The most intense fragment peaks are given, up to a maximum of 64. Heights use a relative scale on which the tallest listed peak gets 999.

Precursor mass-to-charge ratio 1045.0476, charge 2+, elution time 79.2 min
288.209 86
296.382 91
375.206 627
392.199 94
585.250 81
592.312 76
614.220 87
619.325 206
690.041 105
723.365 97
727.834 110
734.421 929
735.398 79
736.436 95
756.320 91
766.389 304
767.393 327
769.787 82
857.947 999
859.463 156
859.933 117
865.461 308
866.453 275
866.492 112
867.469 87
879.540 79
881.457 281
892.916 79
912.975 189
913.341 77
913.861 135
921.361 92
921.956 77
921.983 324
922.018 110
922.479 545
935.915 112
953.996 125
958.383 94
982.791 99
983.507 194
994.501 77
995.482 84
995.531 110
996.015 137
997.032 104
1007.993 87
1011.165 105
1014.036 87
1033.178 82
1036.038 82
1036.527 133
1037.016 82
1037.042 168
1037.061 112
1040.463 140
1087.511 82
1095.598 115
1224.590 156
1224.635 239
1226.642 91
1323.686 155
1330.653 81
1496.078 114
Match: VFQPFFVELTM(ox)PYSVIR
Probability: 99%
Modified residues: oxidation on M11 | Chemical formula: C101H149N21O25S | Calculated mass: 2088.0754 Da | Mass error: +2.5 ppm | Bond coverage: 9 of 16 | Protein: Alpha-2-macroglobulin (A2M, Q7SIH1) | Observed mass: 2088.081 Da
Assigned peaks:
  288.209 y_2
  375.206 b_3
  392.199 internal PFF
  619.325 b_5
  734.421 y_6
  766.389 b_6
  857.947 y_14^2
  865.461 b_7
  881.457 y_7
  912.975 y_15-18^2
  921.983 y_15^2
  922.479 y_15^2 iso1
  994.501 b_8
  1036.038 prec-18^2
  1036.527 prec-17^2
  1095.598 y_9
  1224.635 y_10
  1323.686 y_11

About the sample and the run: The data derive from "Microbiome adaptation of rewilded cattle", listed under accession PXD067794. Sample source (organism): Bos taurus. Recorded for this sample: material: feces; setting: rewilded free-ranging herd, forest and coastal foraging; extract: microbial cell protein, in-gel tryptic digest. Proteolytic enzyme: trypsin. Mass spectrometer used: timsTOF Pro.